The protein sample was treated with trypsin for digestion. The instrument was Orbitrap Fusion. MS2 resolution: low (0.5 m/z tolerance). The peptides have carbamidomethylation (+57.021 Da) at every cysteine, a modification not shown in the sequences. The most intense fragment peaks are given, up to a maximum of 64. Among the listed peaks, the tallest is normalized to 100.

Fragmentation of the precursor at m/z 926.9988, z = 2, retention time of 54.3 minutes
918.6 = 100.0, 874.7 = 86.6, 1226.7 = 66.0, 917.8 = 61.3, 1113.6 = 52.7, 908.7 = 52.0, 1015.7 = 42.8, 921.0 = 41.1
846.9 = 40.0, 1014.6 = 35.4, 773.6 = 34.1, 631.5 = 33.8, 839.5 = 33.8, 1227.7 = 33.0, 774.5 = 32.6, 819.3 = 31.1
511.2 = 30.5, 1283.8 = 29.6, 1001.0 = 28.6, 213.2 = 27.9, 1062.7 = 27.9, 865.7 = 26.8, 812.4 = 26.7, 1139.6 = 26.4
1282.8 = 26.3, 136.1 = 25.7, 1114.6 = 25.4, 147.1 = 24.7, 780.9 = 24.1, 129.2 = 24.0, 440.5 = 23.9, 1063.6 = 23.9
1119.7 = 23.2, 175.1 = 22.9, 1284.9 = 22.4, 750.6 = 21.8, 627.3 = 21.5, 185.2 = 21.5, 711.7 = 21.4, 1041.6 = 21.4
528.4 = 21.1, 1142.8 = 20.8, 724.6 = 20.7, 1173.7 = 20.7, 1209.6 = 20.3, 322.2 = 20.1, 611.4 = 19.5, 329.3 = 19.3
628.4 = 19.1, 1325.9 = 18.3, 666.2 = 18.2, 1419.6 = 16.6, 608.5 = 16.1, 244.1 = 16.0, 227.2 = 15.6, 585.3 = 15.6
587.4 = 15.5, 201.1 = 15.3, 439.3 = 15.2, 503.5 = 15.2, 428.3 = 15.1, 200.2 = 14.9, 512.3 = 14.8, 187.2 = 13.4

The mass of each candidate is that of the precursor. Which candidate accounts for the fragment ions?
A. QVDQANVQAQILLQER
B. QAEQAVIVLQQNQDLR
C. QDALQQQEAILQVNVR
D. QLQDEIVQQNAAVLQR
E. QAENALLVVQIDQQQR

Best fit: B
Matching b and y ions: 1 for A, 11 for B, 6 for C, 1 for D and 8 for E.

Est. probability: 99%
Peaks accounted for: 175.1 -> y(1); 773.6 -> y(6); 1014.6 -> y(8); 1113.6 -> y(9); 1226.7 -> y(10); 1325.9 -> y(11); 200.2 -> b(2); 329.3 -> b(3); 528.4 -> b(5); 627.3 -> b(6); 839.5 -> b(8); 439.3 -> b(4)-H2O; 511.2 -> b(5)-NH3; 1062.7 -> b(10)-H2O; 917.8 -> prec-H2O++; 1114.6 -> y(9) 13C; 1227.7 -> y(10) 13C